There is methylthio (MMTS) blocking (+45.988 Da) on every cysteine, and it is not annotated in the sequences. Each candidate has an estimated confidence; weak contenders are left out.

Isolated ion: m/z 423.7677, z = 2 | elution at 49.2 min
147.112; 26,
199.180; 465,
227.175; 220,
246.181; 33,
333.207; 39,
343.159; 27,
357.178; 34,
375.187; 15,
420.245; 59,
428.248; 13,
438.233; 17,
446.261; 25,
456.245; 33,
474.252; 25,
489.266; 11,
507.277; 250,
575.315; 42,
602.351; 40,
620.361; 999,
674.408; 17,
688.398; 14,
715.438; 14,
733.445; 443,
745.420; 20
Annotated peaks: [(147.112, "y1"), (246.181, "y2"), (420.245, "y4"), (507.277, "y5"), (620.361, "y6"), (733.445, "y7"), (227.175, "b2"), (489.266, "y5-H2O"), (602.351, "y6-H2O"), (715.438, "y7-H2O"), (199.180, "a2"), (375.187, "int(LSSS)")]
Suggested sequence: ILLSSSVK (99%)
PTMs: none
Theoretical neutral mass: 845.5222 Da
Mass error: -1.6 ppm
Matched intensity: 89%
Cleavages seen: 6 of 7
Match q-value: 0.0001

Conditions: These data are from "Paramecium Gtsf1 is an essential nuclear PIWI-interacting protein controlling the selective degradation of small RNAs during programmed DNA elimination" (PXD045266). In terms of species, the sample is from Paramecium triaurelia. Protease used: trypsin. The mass spectrometer used for acquisition was LTQ Orbitrap Elite.